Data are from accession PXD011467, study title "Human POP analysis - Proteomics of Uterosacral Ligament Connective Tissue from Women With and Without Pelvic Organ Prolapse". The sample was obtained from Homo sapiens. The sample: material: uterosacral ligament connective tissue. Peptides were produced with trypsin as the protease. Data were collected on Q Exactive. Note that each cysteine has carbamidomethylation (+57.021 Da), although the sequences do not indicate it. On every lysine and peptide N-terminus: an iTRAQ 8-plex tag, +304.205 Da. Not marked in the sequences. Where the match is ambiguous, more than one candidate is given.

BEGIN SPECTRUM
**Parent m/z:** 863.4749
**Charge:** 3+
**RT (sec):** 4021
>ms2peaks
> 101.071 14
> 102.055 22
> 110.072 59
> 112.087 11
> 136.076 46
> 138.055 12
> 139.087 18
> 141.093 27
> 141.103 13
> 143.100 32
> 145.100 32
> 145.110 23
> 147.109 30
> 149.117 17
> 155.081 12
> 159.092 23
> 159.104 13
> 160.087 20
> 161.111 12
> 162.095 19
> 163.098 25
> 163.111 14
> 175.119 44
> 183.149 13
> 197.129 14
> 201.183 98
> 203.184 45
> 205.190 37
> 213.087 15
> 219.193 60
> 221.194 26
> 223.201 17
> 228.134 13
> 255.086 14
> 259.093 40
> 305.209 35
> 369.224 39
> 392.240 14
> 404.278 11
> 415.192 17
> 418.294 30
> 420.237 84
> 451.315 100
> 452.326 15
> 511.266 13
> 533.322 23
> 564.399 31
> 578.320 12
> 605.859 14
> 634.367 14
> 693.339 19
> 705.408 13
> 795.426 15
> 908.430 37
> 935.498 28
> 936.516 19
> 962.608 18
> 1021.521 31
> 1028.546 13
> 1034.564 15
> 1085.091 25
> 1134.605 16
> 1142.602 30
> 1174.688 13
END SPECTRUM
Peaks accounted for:
  175.119 y1
  369.224 y3
  605.859 y10^2
  1028.546 y18^2
  1085.091 y19^2
  420.237 b1
  533.322 b2
  634.367 b3
  705.408 b4
  935.498 b6
  1034.564 b7
  795.426 y6-NH3
  392.240 a1
  101.071 Imm-Q
  102.055 Imm-E
  112.087 Imm-R-NH3
  159.092 Imm-W
Leading candidate: DLTATEVQSETALLTWRPPR
Match probability: 0.90
PTMs: only the fixed ones; Precursor error: +4.5 ppm; Matched intensity: 25%